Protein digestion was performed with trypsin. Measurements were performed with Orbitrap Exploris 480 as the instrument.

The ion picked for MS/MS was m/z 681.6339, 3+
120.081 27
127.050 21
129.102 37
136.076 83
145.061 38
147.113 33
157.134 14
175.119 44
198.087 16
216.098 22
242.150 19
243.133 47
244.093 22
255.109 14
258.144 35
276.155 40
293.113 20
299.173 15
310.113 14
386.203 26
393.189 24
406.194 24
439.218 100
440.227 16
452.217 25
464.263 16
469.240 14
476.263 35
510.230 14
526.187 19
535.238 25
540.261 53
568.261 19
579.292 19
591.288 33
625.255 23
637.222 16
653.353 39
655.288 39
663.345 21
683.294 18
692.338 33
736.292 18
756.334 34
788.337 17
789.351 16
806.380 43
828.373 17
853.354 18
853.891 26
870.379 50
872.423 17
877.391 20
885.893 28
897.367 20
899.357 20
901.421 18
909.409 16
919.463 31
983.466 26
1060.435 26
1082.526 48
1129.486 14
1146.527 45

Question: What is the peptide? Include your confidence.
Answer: GSQDTGDHVYLNTDFAM[Oxidation]R
Posterior probability: 0.99
Could also be: nothing close

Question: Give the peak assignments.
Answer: immonium F at 120.08, b2-H2O at 127.05, immonium Y at 136.08, b2 at 145.06, y1 at 175.12, b3-H2O at 255.11, internal GDH at 310.11, y3 at 393.19, y4-CH4SO at 476.26, y4 at 540.26, y5-CH4SO at 591.29, y5 at 655.29, y6-CH4SO at 692.34, y6 at 756.33, y7-CH4SO at 806.38, y14++ at 828.37, y7-NH3 at 853.35, y15-CH4SO++ at 853.89, y7 at 870.38, y15++ at 885.89, b9 at 897.37, y8-CH4SO at 919.46, y8 at 983.47, b10 at 1060.44, y9-CH4SO at 1082.53, y9 at 1146.53

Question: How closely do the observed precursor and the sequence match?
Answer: Compared with the calculated m/z (681.6339), the error amounts to 0.0 ppm.

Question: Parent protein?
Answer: chitinase (A0A8C4EXT0), residues 231 to 248 (not unique: other genes encoding it, 5).

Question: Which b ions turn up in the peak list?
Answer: b2, b9 and b10.

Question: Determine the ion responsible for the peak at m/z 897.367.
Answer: The peak at m/z 897.367 comes from b9, that is, the first 9 residues (GSQDTGDHV), charge 1+.